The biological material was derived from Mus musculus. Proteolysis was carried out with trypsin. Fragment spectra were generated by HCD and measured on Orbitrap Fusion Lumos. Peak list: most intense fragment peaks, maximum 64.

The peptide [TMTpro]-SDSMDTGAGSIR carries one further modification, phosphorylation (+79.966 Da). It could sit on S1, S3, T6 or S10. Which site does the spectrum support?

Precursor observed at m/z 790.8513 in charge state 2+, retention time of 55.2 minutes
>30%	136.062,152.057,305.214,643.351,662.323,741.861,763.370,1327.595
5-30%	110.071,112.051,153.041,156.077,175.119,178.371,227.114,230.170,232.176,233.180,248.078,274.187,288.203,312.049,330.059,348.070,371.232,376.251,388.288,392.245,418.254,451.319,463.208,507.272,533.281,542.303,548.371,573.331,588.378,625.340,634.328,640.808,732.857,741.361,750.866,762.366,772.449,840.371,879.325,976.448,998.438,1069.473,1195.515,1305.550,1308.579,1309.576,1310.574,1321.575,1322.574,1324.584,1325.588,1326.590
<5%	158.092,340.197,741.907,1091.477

Take b7 at 998.438 and b8 at 1069.473: this evidence fits S10 and not T6. b5 at 840.371, b7 at 998.438 and b8 at 1069.473: consistent with S10, not with S3. The fragment evidence, b2 at 507.272, b5 at 840.371 and b8 at 1069.473, agrees with S10 but not with S1. The modified residue is S10: [TMTpro]-SDSMDTGAGS[Phospho]IR.

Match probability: 0.99
Matched peaks: y1 at 175.119 | y2 at 288.203 | b1 at 392.245 | b2 at 507.272 | b5 at 840.371 | b7 at 998.438 | b8 at 1069.473 | y1-NH3 at 158.092 | y6-H3PO4 at 542.303 | y7-H3PO4 at 643.351 | y10-H3PO4 at 976.448 | y11-H3PO4 at 1091.477 | b10-H3PO4 at 1195.515 | p-H3PO4²⁺ at 741.861 | whole tag at 305.214